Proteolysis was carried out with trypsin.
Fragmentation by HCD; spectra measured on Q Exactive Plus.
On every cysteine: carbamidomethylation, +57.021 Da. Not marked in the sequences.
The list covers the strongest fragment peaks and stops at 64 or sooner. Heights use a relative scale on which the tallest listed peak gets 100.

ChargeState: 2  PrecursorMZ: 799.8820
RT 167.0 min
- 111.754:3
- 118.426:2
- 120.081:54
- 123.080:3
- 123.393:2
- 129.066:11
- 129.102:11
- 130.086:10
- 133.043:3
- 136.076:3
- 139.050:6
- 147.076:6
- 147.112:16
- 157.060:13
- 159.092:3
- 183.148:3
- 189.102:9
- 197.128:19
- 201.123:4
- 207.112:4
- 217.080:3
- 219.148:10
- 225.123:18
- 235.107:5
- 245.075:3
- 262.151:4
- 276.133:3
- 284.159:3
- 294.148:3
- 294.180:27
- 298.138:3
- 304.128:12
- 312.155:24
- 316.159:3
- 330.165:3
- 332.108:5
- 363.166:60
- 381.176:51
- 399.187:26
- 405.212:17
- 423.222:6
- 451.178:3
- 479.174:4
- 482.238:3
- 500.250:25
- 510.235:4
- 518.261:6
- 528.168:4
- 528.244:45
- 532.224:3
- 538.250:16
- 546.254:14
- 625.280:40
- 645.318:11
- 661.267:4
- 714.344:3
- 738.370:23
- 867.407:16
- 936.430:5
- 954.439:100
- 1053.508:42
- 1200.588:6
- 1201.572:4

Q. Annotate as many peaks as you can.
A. 147.112 is y1+, 294.180 is y2+, 423.222 is y3+, 538.250 is y4+, 625.280 is y5+, 738.370 is y6+, 867.407 is y7+, 954.439 is y8+, 1053.508 is y9+, 225.123 is b2+, 312.155 is b3+, 399.187 is b4+, 546.254 is b5+, 645.318 is b6+, 129.102 is y1-H2O+, 130.086 is y1-NH3+, 405.212 is y3-H2O+, 936.430 is y8-H2O+, 207.112 is b2-H2O+, 381.176 is b4-H2O+, 528.244 is b5-H2O+, 714.344 is b7-H2O+, 197.128 is a2+, 284.159 is a3+, 518.261 is a5+, 201.123 is internal IS, 217.080 is internal SE, 235.107 is internal SF, 245.075 is internal DE, 330.165 is internal SEI, 332.108 is internal SDE, 479.174 is internal SDEF, 120.081 is F immonium

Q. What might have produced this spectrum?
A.
  (-17.03)-QISSFVSEISDEFK (prob. 0.99)

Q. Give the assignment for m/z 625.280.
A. That's y5+ at m/z 625.280, in other words the last 5 residues (SDEFK), charge 1+.

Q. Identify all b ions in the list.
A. b2, b3, b4, b5 and b6.

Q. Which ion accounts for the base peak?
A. m/z 954.439, ion y8+, the last 8 residues (SEISDEFK), charge 1+.

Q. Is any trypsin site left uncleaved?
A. None.